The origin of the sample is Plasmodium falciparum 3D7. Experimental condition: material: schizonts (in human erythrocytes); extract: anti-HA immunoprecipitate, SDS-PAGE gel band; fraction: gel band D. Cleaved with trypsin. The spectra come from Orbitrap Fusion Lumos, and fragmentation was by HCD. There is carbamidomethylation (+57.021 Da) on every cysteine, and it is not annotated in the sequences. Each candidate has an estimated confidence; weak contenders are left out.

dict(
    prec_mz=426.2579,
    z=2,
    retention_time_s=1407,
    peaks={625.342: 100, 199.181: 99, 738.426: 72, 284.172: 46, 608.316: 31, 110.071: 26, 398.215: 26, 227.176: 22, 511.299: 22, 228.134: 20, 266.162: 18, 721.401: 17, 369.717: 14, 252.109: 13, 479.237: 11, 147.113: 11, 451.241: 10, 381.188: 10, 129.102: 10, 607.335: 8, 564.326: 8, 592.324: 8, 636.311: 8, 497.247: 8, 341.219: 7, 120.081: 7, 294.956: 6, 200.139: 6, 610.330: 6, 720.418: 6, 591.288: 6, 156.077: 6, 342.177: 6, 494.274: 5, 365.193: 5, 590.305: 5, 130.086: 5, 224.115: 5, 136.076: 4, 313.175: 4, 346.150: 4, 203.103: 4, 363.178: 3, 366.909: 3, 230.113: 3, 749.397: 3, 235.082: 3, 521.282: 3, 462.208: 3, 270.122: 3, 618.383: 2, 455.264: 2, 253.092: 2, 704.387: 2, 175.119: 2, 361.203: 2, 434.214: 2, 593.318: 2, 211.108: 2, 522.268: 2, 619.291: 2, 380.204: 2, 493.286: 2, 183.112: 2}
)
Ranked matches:
#1 ILNLNHK, probability 99%
Modifications: none | Explained intensity: 80% | Cleavages seen: 6 of 6 | Order not shown by the fragments: none
Ion assignments: imm. H 110.071, y1-18 129.102, y1-17 130.086, y1 147.113, a2 199.181, internal LN-28 200.139, internal NH-28 224.115, b2 227.176, internal LN 228.134, internal NH 252.109, y2-18 266.162, y2 284.172, y5^2 313.175, b3 341.219, internal NLN 342.177, y6-17^2 361.203, internal LNH 365.193, y6^2 369.717, y3-18 380.204, y3-17 381.188, y3 398.215, internal LNLN 455.264, internal NLNH 479.237, y4-18 493.286, y4-17 494.274, y4 511.299, y5-17 608.316, y5 625.342, y6-17 721.401, y6 738.426